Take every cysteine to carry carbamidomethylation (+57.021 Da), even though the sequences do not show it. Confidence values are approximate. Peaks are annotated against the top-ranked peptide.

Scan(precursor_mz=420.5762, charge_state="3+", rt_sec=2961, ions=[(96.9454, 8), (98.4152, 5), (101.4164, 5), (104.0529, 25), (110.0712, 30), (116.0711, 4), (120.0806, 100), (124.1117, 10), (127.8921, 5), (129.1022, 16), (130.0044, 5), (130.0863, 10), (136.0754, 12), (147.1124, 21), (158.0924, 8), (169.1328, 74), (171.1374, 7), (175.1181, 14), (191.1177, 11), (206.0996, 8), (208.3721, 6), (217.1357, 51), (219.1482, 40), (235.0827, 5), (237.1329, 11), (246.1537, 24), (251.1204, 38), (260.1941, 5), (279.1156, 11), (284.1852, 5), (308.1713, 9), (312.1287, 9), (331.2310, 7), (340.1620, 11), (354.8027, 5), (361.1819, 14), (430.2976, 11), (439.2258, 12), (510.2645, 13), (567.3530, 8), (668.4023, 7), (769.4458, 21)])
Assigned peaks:
147.11  y1
260.19  y2
331.23  y3
430.30  y4
567.35  y5
284.19  y5^2
668.40  y6
769.45  y7
129.10  y1-H2O
130.09  y1-NH3
217.14  a2
237.13  internal HV
251.12  internal MF-CO
279.12  internal MF
308.17  internal HVA
439.23  internal VTTH
104.05  imm(M)
110.07  imm(H)
120.08  imm(F)
Candidate sequences:
* IMFVTTHVAIK, 0.99
PTMs: none; Formula: C59H98N14O14S; Calculated mass: 1258.7108 Da; Precursor mass error: -3.2 ppm; Share of listed intensity explained: 57%; Cleavages seen: 7 of 10; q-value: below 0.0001; From protein: 4-hydroxythreonine-4-phosphate dehydrogenase (pdxA, A0A0K2G7I5); Location: 176-186; Species: Nitrospira moscoviensis; Precursor neutral mass: 1258.707 Da

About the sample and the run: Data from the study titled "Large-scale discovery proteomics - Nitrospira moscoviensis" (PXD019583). This one is from Nitrospira moscoviensis. Sample conditions: run type: fraction series; strain: M-1; genome: NZ_CP011801.1; material: cells; medium: NOB mineral salts medium with nitrite; setting: membrane bioreactor, steady state; extract: soluble protein fraction, high pH reversed-phase fractionated; fraction: high pH fraction 8. Digestion protease: trypsin. The spectra were recorded on Q Exactive.